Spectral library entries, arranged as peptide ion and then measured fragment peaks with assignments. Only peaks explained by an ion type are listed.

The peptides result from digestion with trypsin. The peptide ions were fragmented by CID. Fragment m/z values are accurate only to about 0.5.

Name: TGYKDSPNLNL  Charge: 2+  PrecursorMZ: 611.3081
```text
228.14	4 = y2-H2O
246.14	9 = y2
322.09	2 = b3
432.22	3 = b4-H2O
488.80	18 = b9 2+
545.97	100 = b10 2+
565.16	6 = b5
570.30	12 = y5
602.52	43 = p-H2O 2+
652.27	13 = b6
657.36	3 = y6
863.36	10 = b8
864.49	3 = b8 iso1
976.43	42 = b9
977.47	5 = b9 iso1
```
Probability correct: 0.99

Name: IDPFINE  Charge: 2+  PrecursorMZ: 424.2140
```text
148.05	7 = y1
201.06	2 = a2
229.02	8 = b2
245.08	14 = y2-NH3
262.01	46 = y2
358.17	7 = y3-NH3
375.20	7 = y3
415.31	31 = p-H2O 2+
473.26	9 = b4
558.33	3 = a5
586.32	100 = b5
587.41	2 = b5 iso1
619.25	20 = y5
700.37	16 = b6
```
Probability correct: 0.99

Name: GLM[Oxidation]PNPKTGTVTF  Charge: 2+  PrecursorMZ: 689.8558
```text
267.11	11 = y2
318.08	13 = b3
529.29	9 = b5
556.79	10 = b11 2+
598.39	29 = a6 or b12-H2O 2+
604.86	53 = y11 2+
607.37	48 = b12 2+
680.61	18 = p-H2O 2+
754.41	3 = b7
850.48	16 = y8
855.50	5 = b8
1013.42	5 = b10
1043.53	5 = y10-H2O
1061.51	100 = y10
1062.49	27 = y10 iso1
1112.59	37 = b11
1113.53	10 = b11 iso1
```
Probability correct: 0.99